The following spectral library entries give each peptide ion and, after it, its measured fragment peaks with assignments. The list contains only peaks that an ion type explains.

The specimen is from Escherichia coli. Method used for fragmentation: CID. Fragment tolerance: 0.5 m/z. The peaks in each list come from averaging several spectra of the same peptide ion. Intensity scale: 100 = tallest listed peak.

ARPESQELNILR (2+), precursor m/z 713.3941
211.10 [14.6] [b2-NH3]
228.10 [12.6] [b2]
426.30 [5.8] [a4]
454.20 [21.6] [b4]
455.30 [5.4] [b4 M+1]
498.30 [4.7] [y4-NH3]
513.40 [10.0] [b9^2+]
515.40 [8.0] [y4]
569.90 [12.6] [b10^2+]
591.00 [12.5] [y10-H2O^2+]
600.00 [34.8] [y10^2+]
626.30 [4.2] [b11^2+]
628.40 [41.4] [y5]
629.40 [13.0] [y5 M+1]
669.30 [16.6] [b6]
704.70 [52.7] [parent-H2O^2+]
757.50 [9.0] [y6]
798.30 [38.0] [b7]
799.40 [15.5] [b7 M+1]
885.60 [7.8] [y7]
911.40 [10.6] [b8]
912.50 [5.1] [b8 M+1]
954.50 [7.5] [y8-H2O]
972.50 [52.5] [y8]
973.50 [24.7] [y8 M+1]
1025.50 [20.3] [b9]
1026.40 [10.6] [b9 M+1]
1101.60 [4.9] [y9]
1110.50 [5.5] [a10]
1138.40 [17.1] [b10]
1139.40 [9.4] [b10 M+1]
1181.60 [4.3] [y10-NH3]
1198.50 [100.0] [y10]
1199.60 [55.8] [y10 M+1]
1251.60 [31.7] [b11]
1252.40 [18.9] [b11 M+1]
ID confidence: firm, 99%

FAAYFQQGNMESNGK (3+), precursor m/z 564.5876
219.20 [15.6] [b2]
290.20 [15.1] [b3]
333.30 [18.0] [y6^2+]
405.20 [44.9] [y4]
418.70 [16.2] [y8^2+]
425.20 [26.7] [a4]
453.30 [56.6] [b4]
457.30 [49.5] [b8^2+]
482.70 [58.7] [y9^2+]
534.10 [82.4] [y5]
579.80 [55.8] [b10^2+]
600.30 [62.3] [b5]
620.40 [100.0] [y11^2+]
665.30 [67.1] [y6]
700.40 [18.0] [a6]
701.90 [38.8] [y12^2+]
728.50 [93.7] [b6]
729.40 [21.6] [b6 M+1]
737.40 [71.7] [y13^2+]
779.30 [37.5] [y7]
836.40 [65.9] [y8]
837.40 [21.4] [y8 M+1]
856.50 [39.9] [b7]
964.40 [16.9] [y9]
ID confidence: firm, 99%

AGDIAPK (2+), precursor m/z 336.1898
129.10 [23.3] [b2]
147.20 [6.4] [y1]
244.20 [97.4] [y2 or b3]
272.40 [9.2] [y5^2+]
300.70 [5.5] [y6^2+]
315.20 [100.0] [y3]
327.50 [88.8] [parent-H2O^2+]
357.20 [22.8] [b4]
358.30 [6.1] [b4 M+1]
428.20 [61.8] [y4 or b5]
525.40 [9.5] [b6 or y5-H2O]
543.40 [99.2] [y5]
544.40 [23.8] [y5 M+1]
600.30 [38.9] [y6]
ID confidence: firm, 99%